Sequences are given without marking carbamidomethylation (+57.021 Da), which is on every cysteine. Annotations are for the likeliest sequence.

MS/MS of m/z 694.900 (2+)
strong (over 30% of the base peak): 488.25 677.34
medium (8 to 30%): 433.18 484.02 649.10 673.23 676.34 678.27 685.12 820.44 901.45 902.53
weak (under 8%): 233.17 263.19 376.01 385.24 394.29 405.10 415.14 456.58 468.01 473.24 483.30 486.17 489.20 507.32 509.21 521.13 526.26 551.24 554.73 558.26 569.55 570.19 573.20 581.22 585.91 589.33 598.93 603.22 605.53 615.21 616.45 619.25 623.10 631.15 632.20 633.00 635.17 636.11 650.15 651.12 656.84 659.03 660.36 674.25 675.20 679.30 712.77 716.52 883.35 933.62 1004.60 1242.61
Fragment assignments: y4 = 488.25 | y6 +GQ = 673.23 | y7 +F = 820.44 | y8 +L = 933.62 | y9 +A = 1004.60 | b4 = 385.24 | b6 +AL = 569.55 | b7 +F = 716.52 | b9 +GQ = 901.45 | b12 +PPF = 1242.61 | y4 isotope = 489.20 | y6 isotope = 674.25 | b9 isotope = 902.53
Best match: VLATALFGQPPFK (near certain, 99%)
Formula: C68H105N15O16 | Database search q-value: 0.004 | Protein's organism: Homo sapiens | Observed mass: 1387.785 Da | Order taken from the database: V1-T4, G8-Q9, P10-F12

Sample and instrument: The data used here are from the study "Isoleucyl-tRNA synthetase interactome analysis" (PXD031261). Sample source (organism): Homo sapiens. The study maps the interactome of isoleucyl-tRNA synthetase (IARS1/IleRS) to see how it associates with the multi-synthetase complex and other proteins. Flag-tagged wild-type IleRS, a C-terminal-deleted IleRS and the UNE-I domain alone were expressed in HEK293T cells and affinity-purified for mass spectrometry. Sample details: strain: HEK293T; material: cells; extract: anti-Flag affinity purification eluate, in-gel tryptic digest. Proteolytic enzyme: trypsin. Mass spectrometer Orbitrap Fusion Lumos, fragmentation CID. Expect fragment mass errors of up to 0.5 m/z.